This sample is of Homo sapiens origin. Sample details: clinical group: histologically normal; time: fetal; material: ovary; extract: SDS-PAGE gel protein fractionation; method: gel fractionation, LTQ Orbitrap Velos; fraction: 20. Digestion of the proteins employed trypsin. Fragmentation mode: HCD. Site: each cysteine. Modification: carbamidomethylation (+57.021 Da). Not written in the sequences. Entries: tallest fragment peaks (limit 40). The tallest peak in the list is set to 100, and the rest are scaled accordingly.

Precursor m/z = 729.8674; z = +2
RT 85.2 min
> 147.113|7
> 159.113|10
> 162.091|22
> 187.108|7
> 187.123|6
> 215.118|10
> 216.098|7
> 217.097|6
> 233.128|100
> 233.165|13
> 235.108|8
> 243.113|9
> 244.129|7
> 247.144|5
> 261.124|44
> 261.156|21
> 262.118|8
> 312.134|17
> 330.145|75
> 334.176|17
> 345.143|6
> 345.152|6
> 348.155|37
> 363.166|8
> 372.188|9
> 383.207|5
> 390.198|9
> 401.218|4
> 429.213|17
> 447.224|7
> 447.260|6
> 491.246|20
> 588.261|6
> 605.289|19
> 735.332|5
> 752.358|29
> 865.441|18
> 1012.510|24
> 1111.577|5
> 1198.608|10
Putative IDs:
- (ac)-AFSVFLFNTENK: very high
Mods: acetylation on the N-terminus
Monoisotopic mass: 1457.7191 Da
Error: +0.8 ppm
From protein: Isopentenyl-diphosphate Delta-isomerase 1 (IDI1, Q13907)
Position in protein: 53-64
Neutral mass: 1457.720 Da
Residues the ladder does not order: A1-F2
Fragment matches:
> 147.113|7 = y1
> 159.113|10 = SV-CO internal
> 162.091|22 = unknown
> 187.108|7 = SV internal
> 187.123|6 = unknown
> 215.118|10 = unknown
> 216.098|7 = NT internal
> 217.097|6 = FS-H2O internal
> 233.128|100 = a2
> 233.165|13 = unknown
> 235.108|8 = FS internal
> 243.113|9 = b2-H2O
> 244.129|7 = y2-NH3
> 247.144|5 = VF internal
> 261.124|44 = b2
> 261.156|21 = y2
> 262.118|8 = FN internal
> 312.134|17 = unknown
> 330.145|75 = b3-H2O
> 334.176|17 = FSV internal
> 345.143|6 = NTE internal
> 345.152|6 = unknown
> 348.155|37 = b3
> 363.166|8 = FNT internal
> 372.188|9 = y3-H2O
> 383.207|5 = unknown
> 390.198|9 = y3
> 401.218|4 = unknown
> 429.213|17 = b4-H2O
> 447.224|7 = b4
> 447.260|6 = SVFL internal
> 491.246|20 = y4
> 588.261|6 = y5-NH3
> 605.289|19 = y5
> 735.332|5 = y6-NH3
> 752.358|29 = y6
> 865.441|18 = y7
> 1012.510|24 = y8
> 1111.577|5 = y9
> 1198.608|10 = y10